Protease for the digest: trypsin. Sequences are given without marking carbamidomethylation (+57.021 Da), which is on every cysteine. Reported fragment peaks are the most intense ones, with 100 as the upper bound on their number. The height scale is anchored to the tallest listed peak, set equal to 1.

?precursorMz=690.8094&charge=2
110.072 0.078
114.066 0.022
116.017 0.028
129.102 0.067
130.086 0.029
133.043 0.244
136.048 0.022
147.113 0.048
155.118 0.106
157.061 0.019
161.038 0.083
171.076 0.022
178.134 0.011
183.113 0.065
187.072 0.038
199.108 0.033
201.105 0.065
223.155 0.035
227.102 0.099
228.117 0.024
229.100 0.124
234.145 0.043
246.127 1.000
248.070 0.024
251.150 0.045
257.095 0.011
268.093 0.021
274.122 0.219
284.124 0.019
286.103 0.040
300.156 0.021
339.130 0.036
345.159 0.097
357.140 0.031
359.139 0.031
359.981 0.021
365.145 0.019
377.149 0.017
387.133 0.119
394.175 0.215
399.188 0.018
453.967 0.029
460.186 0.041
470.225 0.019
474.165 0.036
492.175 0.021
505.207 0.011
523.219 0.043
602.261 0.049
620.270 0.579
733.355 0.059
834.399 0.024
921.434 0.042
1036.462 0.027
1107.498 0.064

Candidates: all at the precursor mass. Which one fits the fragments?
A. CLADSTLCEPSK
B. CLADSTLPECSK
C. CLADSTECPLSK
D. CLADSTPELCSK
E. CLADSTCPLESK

B (CLADSTLPECSK).

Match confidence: confident
Peak annotations:
129.102,y1-H2O
130.086,y1-NH3
133.043,a1
147.113,y1
187.072,AD internal
199.108,PE-CO internal
227.102,PE internal
234.145,y2
246.127,a2
248.070,CS internal
274.122,b2
300.156,LAD internal
345.159,b3
377.149,y3-NH3
387.133,PEC internal
394.175,y3
460.186,b4
474.165,PECS internal
505.207,y4-H2O
523.219,y4
602.261,y5-H2O
620.270,y5
733.355,y6
834.399,y7
921.434,y8
1036.462,y9
1107.498,y10